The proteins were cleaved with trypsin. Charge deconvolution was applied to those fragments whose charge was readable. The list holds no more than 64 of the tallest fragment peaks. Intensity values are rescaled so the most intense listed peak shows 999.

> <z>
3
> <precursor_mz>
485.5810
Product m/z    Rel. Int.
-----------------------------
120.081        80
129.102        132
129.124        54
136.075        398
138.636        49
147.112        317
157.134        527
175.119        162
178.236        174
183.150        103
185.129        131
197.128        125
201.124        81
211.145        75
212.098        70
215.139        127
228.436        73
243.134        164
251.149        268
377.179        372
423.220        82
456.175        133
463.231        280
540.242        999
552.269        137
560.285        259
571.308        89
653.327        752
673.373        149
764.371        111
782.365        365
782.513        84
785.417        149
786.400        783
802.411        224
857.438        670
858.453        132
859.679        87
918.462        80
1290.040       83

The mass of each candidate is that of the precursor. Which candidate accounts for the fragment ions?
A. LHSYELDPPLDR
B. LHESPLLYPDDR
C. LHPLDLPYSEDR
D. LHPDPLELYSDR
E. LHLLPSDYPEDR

The answer is D. Number of matched b and y ions: 2 for A, 2 for B, 2 for C, 10 for D and 2 for E.

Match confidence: very high
Annotated peaks: 175.12: y1 +R, 377.18: y3 +SD, 540.24: y4 +Y, 653.33: y5 +L, 782.37: y6 +E, 251.15: b2 +LH, 463.23: b4 +PD, 560.29: b5 +P, 673.37: b6 +L, 802.41: b7 +E, 183.15: PL-CO internal, 211.15: PL internal, 215.14: LE-CO internal, 243.13: LE internal, 552.27: PDPLE internal, 136.08: Y immonium